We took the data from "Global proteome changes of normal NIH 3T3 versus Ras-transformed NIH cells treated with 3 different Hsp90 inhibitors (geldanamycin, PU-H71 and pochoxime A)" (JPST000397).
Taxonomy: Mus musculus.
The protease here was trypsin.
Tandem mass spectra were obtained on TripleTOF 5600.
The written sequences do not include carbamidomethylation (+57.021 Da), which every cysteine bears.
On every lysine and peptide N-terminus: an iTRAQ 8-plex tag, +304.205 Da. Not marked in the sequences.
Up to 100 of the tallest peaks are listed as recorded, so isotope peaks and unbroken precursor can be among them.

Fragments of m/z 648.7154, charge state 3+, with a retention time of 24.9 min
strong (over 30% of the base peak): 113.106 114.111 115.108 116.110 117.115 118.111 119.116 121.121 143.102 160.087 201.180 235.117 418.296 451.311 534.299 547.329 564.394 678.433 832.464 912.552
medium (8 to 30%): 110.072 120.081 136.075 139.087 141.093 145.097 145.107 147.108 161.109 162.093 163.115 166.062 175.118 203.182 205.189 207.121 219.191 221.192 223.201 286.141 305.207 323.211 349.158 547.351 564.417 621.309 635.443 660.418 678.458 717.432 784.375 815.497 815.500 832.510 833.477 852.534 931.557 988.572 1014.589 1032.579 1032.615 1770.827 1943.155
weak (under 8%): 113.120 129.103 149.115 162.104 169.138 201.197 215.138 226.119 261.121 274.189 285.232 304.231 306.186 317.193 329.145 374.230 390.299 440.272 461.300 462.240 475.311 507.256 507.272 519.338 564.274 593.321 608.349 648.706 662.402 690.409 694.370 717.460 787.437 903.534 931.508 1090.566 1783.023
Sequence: IELGDVTPHNIK
Assignment confidence: near certain
Mods: only the fixed ones
Formula: C73[13C]14H146N22[15N]2O25
Calculated monoisotopic mass: 1943.1301 Da
Bonds covered: 10 of 11
From protein: N-alpha-acetyltransferase 50 (Naa50, Q6PGB6)
Residues: 6-17
Organism: Mus musculus
Order taken from the database: V6-T7
Ions assigned: 110.07 immonium H, 113.11 reporter ion, 113.12 reporter ion, 114.11 reporter ion, 115.11 reporter ion, 116.11 reporter ion, 117.12 reporter ion, 118.11 reporter ion, 119.12 reporter ion, 121.12 reporter ion, 274.19 y2-17^2, 305.21 cleaved tag, 349.16 internal PHN, 390.30 a1, 418.30 b1, 451.31 y1, 462.24 internal PHNI, 519.34 a2, 547.33 b2, 564.39 y2, 648.71 precursor^3, 660.42 b3, 678.43 y3, 690.41 y10-18^2, 717.43 b4, 815.50 y4, 832.46 b5, 912.55 y5, 1014.59 b7-18, 1032.58 b7